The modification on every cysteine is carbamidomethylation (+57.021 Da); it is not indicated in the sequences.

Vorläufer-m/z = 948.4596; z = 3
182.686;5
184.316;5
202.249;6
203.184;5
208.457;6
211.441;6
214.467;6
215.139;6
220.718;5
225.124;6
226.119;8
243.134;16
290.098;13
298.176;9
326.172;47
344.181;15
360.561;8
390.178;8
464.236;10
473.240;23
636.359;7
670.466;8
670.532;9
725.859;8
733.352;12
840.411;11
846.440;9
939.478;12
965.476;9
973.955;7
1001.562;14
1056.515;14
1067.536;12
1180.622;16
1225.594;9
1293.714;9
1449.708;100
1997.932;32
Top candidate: [Formyl]-TLTFQNISSDMKPQSTAAETSISTEK [weak, 40%]
Neutral mass: 2842.357 Da
Ion assignments: 464.24 y4; 965.48 y9; 1449.71 y14; 1997.93 y19; 243.13 b2; 344.18 b3; 733.35 b6; 846.44 b7; 225.12 b2-18; 326.17 b3-18; 473.24 b4-18; 215.14 a2; 226.12 PQ internal; 290.10 SSD internal; 390.18 FQN internal

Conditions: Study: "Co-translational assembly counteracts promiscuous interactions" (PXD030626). The sample was sourced from Saccharomyces cerevisiae. Sample details: material: affinity pull-down eluate. Digestion protease: trypsin. Measured on Orbitrap Fusion Lumos. Fragments with a clear isotope pattern were recalculated as singly charged ions.